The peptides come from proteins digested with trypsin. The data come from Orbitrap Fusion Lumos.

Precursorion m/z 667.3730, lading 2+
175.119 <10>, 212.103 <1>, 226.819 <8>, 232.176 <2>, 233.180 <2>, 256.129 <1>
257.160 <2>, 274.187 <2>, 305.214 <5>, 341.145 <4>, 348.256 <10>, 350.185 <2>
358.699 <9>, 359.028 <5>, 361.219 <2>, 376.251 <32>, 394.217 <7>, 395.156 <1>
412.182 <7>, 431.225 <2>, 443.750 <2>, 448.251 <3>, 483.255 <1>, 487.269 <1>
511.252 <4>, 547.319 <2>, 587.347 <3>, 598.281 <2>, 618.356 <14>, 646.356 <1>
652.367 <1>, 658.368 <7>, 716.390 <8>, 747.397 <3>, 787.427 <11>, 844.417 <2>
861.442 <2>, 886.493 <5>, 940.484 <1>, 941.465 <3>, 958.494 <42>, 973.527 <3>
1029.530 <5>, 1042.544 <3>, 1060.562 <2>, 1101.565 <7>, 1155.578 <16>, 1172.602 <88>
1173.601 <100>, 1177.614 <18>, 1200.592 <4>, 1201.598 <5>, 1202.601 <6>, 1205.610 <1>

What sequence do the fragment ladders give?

Precursor record: m/z 667.3730 | charge 2+ | neutral mass 1332.731 Da.

Take water plus a proton (19.018) as the start and read the y series from the C-terminus:
y1 175.119: +156.101 = R
y2 274.187: +99.068 = V
y3 361.219: +87.032 = S
y4 448.251: +87.032 = S
y5 547.319: +99.068 = V
y6 618.356: +71.037 = A
y7 747.397: +129.041 = E
y8 861.442: +114.045 = N
y9 958.494: +97.052 = P
End of the y ladder to MH+: 375.24 = A with the terminal +304.21

b series, read from the N-terminus, starting from a proton (1.007):
b1 376.251: +375.244 = A with the terminal +304.21
b3 587.347: +211.096 = a gap (could be N + P, in either order)
b4 716.390: +129.043 = E
b5 787.427: +71.037 = A
b6 886.493: +99.066 = V
b7 973.527: +87.034 = S
b8 1060.562: +87.035 = S
Delta (MH+ - H2O - last b): 255.17 = a gap (could be R + V, in either order)

The peptide comes out as [+304.2071]-APNEAVSSVR, calculated mass 1332.732 Da.

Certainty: very high, 99%
Fragment matches:
y1: 175.119
y2: 274.187
y3: 361.219
y4: 448.251
y5: 547.319
y6: 618.356
y7: 747.397
y8: 861.442
y8 2+: 431.225
y9: 958.494
b1: 376.251
b3: 587.347
b4: 716.390
b5: 787.427
b6: 886.493
b7: 973.527
b8: 1060.562
y2-NH3: 257.160
y8-NH3: 844.417
y9-H2O: 940.484
y9-NH3: 941.465
b8-H2O: 1042.544
a1: 348.256
precursor-H2O 2+: 658.368
internal PNE: 341.145
internal PNEA: 412.182
internal PNEAV: 511.252
internal PNEAVS: 598.281
whole tag: 305.214